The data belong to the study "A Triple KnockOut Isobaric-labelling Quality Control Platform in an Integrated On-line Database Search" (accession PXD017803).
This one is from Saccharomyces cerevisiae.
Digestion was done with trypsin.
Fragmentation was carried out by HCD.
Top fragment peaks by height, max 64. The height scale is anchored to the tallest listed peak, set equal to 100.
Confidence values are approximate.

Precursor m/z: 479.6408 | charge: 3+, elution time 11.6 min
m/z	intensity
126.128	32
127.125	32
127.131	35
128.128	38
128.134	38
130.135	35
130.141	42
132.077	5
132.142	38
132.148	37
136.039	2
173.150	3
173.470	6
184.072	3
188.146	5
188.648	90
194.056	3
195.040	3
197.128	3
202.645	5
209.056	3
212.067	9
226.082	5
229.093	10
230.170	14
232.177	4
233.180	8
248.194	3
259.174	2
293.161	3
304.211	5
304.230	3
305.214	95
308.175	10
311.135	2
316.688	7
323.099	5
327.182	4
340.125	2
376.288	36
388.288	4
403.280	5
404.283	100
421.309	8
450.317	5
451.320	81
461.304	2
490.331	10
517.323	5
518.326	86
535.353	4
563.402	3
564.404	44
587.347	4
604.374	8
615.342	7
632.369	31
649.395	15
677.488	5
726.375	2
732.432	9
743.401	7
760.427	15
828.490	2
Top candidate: [+304.2054]-VNNQLIK[+304.2054]
Probability: 0.99
Cleavages seen: 6 of 6; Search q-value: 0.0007; Order taken from the database: none
Peak labels:
451.320: y1
564.404: y2
677.488: y3
403.280: y4^2
517.323: y6^2
404.283: b1
518.326: b2
632.369: b3
760.427: b4
615.342: b3-17
743.401: b4-17
376.288: a1
490.331: a2
604.374: a3
732.432: a4
305.214: intact tag